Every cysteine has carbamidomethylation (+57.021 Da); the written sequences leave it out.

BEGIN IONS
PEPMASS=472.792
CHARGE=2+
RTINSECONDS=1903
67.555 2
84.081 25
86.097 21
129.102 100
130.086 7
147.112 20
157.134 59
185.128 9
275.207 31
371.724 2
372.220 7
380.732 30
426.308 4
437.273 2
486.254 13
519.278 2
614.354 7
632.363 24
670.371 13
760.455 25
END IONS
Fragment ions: 84.081 K-NH3 immonium; 86.097 L/I immonium; 129.102 y1-H2O; 130.086 y1-NH3; 147.112 y1; 157.134 a2; 185.128 b2; 275.207 y2; 371.724 y6-H2O^2; 372.220 y3-H2O; 380.732 y6^2; 426.308 b4; 437.273 y7^2; 486.254 int(KLED); 519.278 y4; 614.354 y5-H2O; 632.363 y5; 670.371 b6; 760.455 y6
Interpretation: AIKLEDKK, probability 0.99
Modified residues: none; Matched intensity: 99%; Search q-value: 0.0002; Protein: Large ribosomal subunit protein uL10 (rplJ, Q88QP3); Position in protein: 2-9; Organism: Pseudomonas putida; Observed mass: 943.569 Da; Order taken from the database: E5-D6

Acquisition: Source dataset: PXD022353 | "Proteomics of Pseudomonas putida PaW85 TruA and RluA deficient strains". This one is from Pseudomonas putida KT2440. For digestion, trypsin was used. Note that the instrument was LTQ Orbitrap XL.